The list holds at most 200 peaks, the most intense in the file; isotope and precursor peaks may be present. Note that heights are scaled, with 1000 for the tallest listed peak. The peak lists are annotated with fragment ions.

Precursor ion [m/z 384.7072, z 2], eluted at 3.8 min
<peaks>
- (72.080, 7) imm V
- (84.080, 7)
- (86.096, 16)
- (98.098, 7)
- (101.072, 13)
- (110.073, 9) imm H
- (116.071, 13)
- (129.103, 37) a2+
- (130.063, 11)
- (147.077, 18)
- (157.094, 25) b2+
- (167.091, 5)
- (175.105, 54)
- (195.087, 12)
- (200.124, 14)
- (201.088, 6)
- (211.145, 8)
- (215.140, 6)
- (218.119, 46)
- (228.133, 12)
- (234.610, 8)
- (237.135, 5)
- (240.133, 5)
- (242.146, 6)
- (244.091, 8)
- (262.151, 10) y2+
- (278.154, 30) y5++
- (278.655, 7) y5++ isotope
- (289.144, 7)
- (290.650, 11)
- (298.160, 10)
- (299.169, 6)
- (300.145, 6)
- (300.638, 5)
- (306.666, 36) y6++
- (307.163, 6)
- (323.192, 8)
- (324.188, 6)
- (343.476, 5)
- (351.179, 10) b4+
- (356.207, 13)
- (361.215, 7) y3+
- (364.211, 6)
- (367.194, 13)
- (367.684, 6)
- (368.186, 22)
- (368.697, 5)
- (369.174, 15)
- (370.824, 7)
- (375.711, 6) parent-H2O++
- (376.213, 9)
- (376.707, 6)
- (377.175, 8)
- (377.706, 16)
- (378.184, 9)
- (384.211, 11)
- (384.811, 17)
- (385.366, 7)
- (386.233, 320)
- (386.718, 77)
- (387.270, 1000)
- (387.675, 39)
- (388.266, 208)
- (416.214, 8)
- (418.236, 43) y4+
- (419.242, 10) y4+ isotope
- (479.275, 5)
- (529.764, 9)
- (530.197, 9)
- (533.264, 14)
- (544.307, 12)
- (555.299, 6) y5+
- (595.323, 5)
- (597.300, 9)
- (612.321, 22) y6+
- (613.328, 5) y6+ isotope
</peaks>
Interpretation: GVGHGVSR (0.90)
Elemental formula: C31H53N13O10
Calculated monoisotopic mass: 767.4038 Da
Intensity explained: 11%
Backbone bonds with an ion: 5 of 7
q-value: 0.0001
Protein match: Exosortase system-associated protein, TIGR04073 family (MEALZ_0585, G4SZZ2)
Organism: Methylotuvimicrobium alcaliphilum

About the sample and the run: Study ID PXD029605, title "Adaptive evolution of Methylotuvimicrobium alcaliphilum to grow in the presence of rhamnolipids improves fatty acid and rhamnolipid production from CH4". The sample material stems from Methylotuvimicrobium alcaliphilum 20Z. Sample conditions: material: cells; medium: Pi medium with methane. Proteins were cut into peptides with trypsin. Spectrometer: 6550 iFunnel Q-TOF LC/MS.